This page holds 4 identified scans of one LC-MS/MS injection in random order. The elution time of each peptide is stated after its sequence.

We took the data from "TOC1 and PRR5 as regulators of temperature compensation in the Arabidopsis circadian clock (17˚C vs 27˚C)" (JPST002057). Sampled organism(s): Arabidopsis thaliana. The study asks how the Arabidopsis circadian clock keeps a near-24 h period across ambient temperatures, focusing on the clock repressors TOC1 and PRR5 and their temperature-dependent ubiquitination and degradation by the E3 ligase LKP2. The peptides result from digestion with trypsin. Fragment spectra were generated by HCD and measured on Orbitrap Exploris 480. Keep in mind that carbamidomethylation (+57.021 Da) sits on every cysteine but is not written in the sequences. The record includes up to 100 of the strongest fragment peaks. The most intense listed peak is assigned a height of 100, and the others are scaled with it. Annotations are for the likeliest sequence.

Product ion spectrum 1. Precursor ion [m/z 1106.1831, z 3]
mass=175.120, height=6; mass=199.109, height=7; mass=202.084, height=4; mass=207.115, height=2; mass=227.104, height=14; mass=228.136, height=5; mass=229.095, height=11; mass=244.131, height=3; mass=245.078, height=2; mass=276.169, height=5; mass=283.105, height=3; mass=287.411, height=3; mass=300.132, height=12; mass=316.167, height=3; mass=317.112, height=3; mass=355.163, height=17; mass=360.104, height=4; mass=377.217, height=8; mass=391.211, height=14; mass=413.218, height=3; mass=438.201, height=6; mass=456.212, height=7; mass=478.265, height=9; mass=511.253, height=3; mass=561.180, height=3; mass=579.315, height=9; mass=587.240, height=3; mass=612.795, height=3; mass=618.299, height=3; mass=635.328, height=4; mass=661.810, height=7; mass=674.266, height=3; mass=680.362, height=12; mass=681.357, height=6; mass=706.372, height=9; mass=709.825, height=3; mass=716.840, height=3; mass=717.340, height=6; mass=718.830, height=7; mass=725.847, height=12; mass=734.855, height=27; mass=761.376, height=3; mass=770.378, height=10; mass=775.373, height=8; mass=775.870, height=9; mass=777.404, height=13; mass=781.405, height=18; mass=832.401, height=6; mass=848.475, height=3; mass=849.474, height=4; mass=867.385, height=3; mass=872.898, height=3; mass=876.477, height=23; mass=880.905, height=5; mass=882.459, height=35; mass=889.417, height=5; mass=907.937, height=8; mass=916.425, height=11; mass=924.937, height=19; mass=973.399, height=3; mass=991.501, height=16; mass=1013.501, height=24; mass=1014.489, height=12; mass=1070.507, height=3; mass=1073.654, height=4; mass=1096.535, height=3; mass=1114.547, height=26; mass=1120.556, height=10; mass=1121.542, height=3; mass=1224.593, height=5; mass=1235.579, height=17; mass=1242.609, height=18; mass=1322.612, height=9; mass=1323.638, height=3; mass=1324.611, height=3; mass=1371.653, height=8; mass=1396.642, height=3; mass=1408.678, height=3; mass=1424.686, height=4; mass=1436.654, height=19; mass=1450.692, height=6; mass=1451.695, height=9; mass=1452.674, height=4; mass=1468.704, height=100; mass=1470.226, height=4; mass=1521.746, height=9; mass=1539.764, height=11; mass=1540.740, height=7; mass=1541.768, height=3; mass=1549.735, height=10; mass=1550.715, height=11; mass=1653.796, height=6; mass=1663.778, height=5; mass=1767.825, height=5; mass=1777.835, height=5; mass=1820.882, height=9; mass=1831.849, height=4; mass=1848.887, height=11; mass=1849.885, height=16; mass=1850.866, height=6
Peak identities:
  175.12 y1 +R
  276.17 y2 +T
  377.22 y3 +T
  478.27 y4 +T
  579.32 y5 +T
  680.36 y6 +T
  781.41 y7 +T
  882.46 y8 +T
  1013.50 y9 +M
  1114.55 y10 +T
  1242.61 y11 +Q
  1371.65 y12 +E
  1468.70 y13 +P
  734.86 y13^2
  770.38 y14^2 +A
  1653.80 y15 +N
  1767.83 y16 +N
  391.21 b3 +SFR
  635.33 b5 +PF
  706.37 b6 +A
  777.40 b7 +A
  876.48 b8 +V
  991.50 b9 +D
  1120.56 b10 +E
  1235.58 b11 +D
  618.30 b11^2
  1322.61 b12 +S
  661.81 b12^2
  1436.65 b13 +N
  718.83 b13^2
  1549.74 b14 +I
  775.37 b14^2
  1663.78 b15 +N
  832.40 b15^2
  1777.84 b16 +N
  889.42 b16^2
  924.94 b17^2 +A
  1096.54 y10-H2O
  1224.59 y11-H2O
  1450.69 y13-H2O
  725.85 y13-H2O^2
  1521.75 y14-H2O
  761.38 y14-H2O^2
  709.83 b13-H2O^2
  880.91 b16-NH3^2
  1831.85 b17-NH3
  916.43 b17-NH3^2
  207.12 a2
  199.11 int(PE-CO)
  202.08 int(SN)
  227.10 int(PE)
  228.14 int(NI)
  229.10 int(NN)
  245.08 int(DE)
  300.13 int(NNA)
  316.17 int(PFA)
  317.11 int(DSN)
  355.16 int(PEQ)
  360.10 int(DED)
  413.22 int(INNA)
  456.21 int(PEQT)
  775.87 b14^2 isotope
  1451.70 y13-H2O isotope
Suggested sequence: SFRPFAAVDEDSNINNAPEQTMTTTTTTTR [99%]
RT: 67.8 min

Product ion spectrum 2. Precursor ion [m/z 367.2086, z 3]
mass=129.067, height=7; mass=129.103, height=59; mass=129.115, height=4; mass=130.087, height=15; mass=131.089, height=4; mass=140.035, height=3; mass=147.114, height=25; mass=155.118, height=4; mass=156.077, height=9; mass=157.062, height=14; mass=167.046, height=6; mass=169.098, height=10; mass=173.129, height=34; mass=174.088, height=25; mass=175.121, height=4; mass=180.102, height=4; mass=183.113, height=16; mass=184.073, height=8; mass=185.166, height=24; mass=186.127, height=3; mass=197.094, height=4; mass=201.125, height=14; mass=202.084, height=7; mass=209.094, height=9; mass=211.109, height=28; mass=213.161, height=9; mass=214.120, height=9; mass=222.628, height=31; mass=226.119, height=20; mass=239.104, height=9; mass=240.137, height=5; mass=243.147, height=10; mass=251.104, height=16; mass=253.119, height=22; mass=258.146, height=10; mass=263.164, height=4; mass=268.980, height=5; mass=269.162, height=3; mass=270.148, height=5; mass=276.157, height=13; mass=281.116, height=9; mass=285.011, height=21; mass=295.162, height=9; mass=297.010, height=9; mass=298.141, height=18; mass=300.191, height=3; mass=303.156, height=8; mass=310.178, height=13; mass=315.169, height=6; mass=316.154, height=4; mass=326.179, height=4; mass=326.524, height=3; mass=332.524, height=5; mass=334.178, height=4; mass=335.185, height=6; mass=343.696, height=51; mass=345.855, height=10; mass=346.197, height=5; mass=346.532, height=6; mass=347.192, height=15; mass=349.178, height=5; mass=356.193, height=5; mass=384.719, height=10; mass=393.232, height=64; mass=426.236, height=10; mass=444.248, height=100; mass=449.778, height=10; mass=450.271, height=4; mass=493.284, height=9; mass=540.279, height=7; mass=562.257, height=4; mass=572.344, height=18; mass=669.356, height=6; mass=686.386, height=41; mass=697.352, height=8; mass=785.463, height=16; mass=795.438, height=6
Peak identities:
  147.11 y1 +K
  276.16 y2 +E
  347.19 y3 +A
  444.25 y4 +P
  222.63 y4^2
  572.34 y5 +K
  686.39 y6 +N
  343.70 y6^2
  785.46 y7 +V
  393.23 y7^2
  449.78 y8^2 +L
  202.08 b2 +NS
  315.17 b3 +L
  129.10 y1-H2O
  130.09 y1-NH3
  258.15 y2-H2O
  426.24 y4-H2O
  669.36 y6-NH3
  335.19 y6-NH3^2
  384.72 y7-NH3^2
  184.07 b2-H2O
  298.14 b3-NH3
  174.09 a2
  169.10 int(PA)
  173.13 int(SL-CO)
  183.11 int(SL-H2O)
  185.17 int(LV-CO)
  186.13 int(VN-CO)
  201.13 int(SL)
  213.16 int(LV)
  214.12 int(VN)
  243.15 int(NK)
Suggested sequence: NSLVNKPAEK [99%]
RT: 6.2 min

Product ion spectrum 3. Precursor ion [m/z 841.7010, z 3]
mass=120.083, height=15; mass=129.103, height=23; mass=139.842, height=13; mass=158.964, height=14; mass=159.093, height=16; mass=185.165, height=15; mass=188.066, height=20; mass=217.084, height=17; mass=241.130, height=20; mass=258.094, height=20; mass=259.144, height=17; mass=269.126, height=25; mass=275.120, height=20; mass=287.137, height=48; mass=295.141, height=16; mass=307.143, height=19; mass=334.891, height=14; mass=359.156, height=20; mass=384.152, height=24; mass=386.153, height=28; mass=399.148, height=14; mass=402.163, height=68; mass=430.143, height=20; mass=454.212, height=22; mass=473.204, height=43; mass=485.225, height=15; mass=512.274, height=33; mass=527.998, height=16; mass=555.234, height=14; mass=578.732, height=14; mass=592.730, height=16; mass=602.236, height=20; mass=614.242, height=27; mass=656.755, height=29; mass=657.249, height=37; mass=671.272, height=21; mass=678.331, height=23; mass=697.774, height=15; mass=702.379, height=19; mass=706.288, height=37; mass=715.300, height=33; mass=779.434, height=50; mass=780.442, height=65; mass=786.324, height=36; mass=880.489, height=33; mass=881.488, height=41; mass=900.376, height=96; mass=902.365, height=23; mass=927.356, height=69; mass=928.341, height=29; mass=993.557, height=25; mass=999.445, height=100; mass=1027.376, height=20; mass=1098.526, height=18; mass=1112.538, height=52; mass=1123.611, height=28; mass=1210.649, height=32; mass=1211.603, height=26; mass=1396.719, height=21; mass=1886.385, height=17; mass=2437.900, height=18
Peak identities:
  307.14 y2 +CK
  454.21 y3 +F
  614.24 y4 +C
  715.30 y5 +T
  786.32 y6 +A
  900.38 y7 +N
  999.45 y8 +V
  1112.54 y9 +L
  1211.60 y10 +V
  399.15 b3 +TCH
  555.23 b5 +VG
  927.36 b8 +PCD
  592.73 b10^2 +PC
  656.76 b11^2 +Q
  706.29 b12^2 +V
  129.10 y1-H2O
  697.77 b12-NH3^2
  269.13 int(NAT-H2O)
  287.14 int(NAT)
  386.15 int(PCQ)
  430.14 int(GPCD)
  485.23 int(PCQV)
  120.08 Imm-F
Suggested sequence: TCHVGPCDPCQVLVNATCFCK [90%]
RT: 69.2 min

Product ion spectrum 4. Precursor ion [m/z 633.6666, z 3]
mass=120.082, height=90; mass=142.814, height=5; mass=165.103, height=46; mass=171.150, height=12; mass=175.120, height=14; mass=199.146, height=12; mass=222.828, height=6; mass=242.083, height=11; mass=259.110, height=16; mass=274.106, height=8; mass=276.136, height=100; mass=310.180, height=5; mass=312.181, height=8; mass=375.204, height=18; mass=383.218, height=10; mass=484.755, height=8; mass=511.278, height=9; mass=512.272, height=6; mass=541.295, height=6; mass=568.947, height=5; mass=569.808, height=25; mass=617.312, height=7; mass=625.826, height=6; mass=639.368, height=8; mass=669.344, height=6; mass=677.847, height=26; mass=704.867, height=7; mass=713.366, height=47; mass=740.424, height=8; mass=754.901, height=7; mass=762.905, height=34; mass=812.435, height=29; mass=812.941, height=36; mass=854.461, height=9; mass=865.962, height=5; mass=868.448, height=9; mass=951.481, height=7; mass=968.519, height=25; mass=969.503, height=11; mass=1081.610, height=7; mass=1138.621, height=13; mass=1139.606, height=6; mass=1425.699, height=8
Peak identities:
  175.12 y1 +R
  312.18 y2 +H
  383.22 y3 +A
  511.28 y4 +Q
  639.37 y5 +K
  740.42 y6 +T
  854.46 y7 +N
  968.52 y8 +N
  484.76 y8^2
  541.30 y9^2 +I
  1138.62 y10 +G
  569.81 y10^2
  677.85 y12^2 +SE
  1425.70 y13 +A
  713.37 y13^2
  762.91 y14^2 +V
  812.44 y15^2 +V
  276.14 b2 +FQ
  375.20 b3 +V
  951.48 y8-NH3
  625.83 y11-NH3^2
  669.34 y12-NH3^2
  259.11 b2-NH3
  171.15 int(VV-CO)
  199.15 int(VV)
  274.11 int(SEG)
  120.08 Imm-F
  812.94 y15^2 isotope
Suggested sequence: FQVVASEGINNTKQAHR [99%]
RT: 28.6 min